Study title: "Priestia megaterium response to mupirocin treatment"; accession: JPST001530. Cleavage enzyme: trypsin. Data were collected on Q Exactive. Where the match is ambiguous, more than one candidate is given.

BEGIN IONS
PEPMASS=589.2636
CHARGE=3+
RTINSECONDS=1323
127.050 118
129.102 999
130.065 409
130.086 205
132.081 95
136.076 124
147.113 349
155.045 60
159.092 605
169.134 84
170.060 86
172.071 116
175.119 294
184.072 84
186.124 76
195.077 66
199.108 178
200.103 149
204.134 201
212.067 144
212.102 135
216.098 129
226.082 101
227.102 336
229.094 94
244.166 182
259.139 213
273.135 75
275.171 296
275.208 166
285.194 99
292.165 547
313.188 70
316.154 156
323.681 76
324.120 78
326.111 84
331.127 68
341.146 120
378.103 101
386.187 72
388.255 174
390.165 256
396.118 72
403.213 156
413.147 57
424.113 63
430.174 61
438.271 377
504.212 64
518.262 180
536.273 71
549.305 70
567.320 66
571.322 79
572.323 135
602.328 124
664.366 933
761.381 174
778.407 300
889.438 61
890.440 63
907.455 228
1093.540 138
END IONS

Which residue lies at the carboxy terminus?
That is lysine (K).

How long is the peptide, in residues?
15 residues.

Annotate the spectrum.
* 147.113 = y1 +K
* 275.208 = y2 +K
* 438.271 = y3 +Y
* 567.320 = y4 +E
* 664.366 = y5 +P
* 778.407 = y6 +N
* 907.455 = y7 +E
* 1093.540 = y8 +W
* 229.094 = b3 +GGN
* 129.102 = y1-H2O
* 130.086 = y1-NH3
* 549.305 = y4-H2O
* 323.681 = y5-H2O 2+
* 761.381 = y6-NH3
* 889.438 = y7-H2O
* 890.440 = y7-NH3
* 212.067 = b3-NH3
* 326.111 = b4-NH3
* 331.127 = int(NDT)
* 341.146 = int(ENP)
* 390.165 = int(PEY)
* 430.174 = int(NWE)
* 504.212 = int(NPEY)
* 518.262 = int(PEYK)
* 136.076 = immonium Y
* 159.092 = immonium W

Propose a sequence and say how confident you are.
* GGNNDTNWENPEYKK (confidence 99%)

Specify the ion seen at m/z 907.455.
m/z 907.455, ion y7, the last 7 residues (ENPEYKK), charge 1+.

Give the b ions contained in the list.
b3.

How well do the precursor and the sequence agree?
The deviation from the calculated m/z of 589.2641 is -0.8 ppm.

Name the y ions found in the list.
y1, y2, y3, y4, y5, y6, y7 and y8.